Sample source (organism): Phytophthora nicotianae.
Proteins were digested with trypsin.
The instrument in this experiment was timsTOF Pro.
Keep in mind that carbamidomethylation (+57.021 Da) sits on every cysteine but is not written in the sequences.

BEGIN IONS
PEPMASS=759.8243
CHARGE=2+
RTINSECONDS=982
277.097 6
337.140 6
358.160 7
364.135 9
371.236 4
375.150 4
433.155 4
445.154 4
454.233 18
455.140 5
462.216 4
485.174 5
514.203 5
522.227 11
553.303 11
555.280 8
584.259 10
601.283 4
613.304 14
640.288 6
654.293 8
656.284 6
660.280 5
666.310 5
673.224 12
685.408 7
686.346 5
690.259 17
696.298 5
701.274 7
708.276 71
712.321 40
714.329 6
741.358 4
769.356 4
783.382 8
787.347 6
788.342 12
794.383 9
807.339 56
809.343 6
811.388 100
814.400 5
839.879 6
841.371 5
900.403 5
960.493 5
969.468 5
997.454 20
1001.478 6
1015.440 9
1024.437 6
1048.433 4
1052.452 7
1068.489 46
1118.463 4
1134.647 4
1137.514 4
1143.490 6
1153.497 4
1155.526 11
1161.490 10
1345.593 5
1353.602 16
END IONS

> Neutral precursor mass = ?
In daltons, 1517.634, from (m/z − 1.00728) × 2.

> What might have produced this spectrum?
VEEPEQVGEASSEE [firm]

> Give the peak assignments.
b3 358.160
y3 364.135
EASS internal 375.150
y4-H2O 433.155
PEQV internal 454.233
b5 584.259
y7-H2O 690.259
y7 708.276
b6 712.321
y8 807.339
b7 811.388
b9 997.454
b10 1068.489
b11-H2O 1137.514
y11-H2O 1143.490
b11 1155.526
y11 1161.490
b13-H2O 1353.602

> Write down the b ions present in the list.
b3, b5, b6, b7, b9, b10 and b11.

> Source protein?
Pentacotripeptide-repeat region of PRORP domain-containing protein (AM587_10016616, W2JGN6), residues 256 to 269.

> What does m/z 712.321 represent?
m/z 712.321 corresponds to b6, i.e. the first 6 residues (VEEPEQ), charge 1+.